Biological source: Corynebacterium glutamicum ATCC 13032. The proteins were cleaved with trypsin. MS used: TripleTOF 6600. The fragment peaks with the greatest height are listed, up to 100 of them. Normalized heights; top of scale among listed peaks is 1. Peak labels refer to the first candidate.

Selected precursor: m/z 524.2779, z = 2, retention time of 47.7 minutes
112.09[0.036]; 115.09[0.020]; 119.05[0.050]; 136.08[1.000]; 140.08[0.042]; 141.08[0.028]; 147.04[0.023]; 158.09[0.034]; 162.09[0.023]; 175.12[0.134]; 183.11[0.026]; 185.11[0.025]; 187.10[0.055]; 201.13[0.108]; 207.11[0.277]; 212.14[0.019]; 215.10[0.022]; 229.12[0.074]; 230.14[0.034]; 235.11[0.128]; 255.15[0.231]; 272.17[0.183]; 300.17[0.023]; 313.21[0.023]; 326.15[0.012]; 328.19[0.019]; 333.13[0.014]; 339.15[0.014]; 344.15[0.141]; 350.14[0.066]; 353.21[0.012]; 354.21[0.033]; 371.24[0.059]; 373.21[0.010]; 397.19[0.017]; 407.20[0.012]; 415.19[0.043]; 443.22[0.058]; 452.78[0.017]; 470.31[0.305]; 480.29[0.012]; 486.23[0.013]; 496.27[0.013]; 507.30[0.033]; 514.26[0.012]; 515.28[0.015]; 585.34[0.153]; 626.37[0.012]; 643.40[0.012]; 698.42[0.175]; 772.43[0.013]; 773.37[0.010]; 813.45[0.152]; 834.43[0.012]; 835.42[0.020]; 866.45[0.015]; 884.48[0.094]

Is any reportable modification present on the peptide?
Modifications to report: none.

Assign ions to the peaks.
- 112.09: R-NH3 immonium
- 136.08: Y immonium
- 158.09: y1-NH3
- 175.12: y1
- 201.13: int. DL-CO
- 207.11: a2
- 215.10: int. DV
- 229.12: int. DL
- 235.11: b2
- 255.15: y2-NH3
- 272.17: y2
- 344.15: int. DLD
- 350.14: b3
- 354.21: y3-NH3
- 371.24: y3
- 443.22: int. DLDV
- 470.31: y4
- 515.28: precursor-H2O++
- 585.34: y5
- 698.42: y6
- 813.45: y7
- 884.48: y8

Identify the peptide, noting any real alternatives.
YADLDVVPR
How sure: firm, 99%
Runners-up: none

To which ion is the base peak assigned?
The peak at m/z 136.08 is assigned to Y immonium, which represents the immonium ion of tyrosine.